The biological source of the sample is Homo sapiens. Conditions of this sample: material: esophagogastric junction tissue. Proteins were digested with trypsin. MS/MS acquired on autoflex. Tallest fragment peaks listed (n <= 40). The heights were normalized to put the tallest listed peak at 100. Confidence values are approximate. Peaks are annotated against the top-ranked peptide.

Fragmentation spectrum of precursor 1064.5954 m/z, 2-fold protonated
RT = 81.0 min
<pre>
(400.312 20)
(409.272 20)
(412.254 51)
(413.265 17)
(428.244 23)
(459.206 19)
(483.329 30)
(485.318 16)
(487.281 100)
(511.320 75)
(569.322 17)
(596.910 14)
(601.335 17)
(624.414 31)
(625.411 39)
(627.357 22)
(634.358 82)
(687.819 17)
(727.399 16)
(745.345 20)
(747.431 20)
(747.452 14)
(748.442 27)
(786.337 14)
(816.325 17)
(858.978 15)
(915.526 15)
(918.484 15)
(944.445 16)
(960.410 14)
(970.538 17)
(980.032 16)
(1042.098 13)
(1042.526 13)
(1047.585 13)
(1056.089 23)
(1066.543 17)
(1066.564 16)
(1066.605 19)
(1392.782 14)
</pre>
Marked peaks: y4 487.281, y5 634.358, y6 747.431, y15^2 858.978, y16^2 915.526, b4 412.254, b5 511.320, b6 624.414, y17-18^2 970.538, a5 483.329, parent-17^2 1056.089
Candidates:
1) VAQLVIDSDLDVLLFPDKK (prob. 0.90)
PTMs: none
Monoisotopic mass: 2127.1827 Da
Cleavages seen: 7 of 18
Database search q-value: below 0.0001
From protein: Gasdermin-D (GSDMD, P57764)
Neutral mass: 2127.176 Da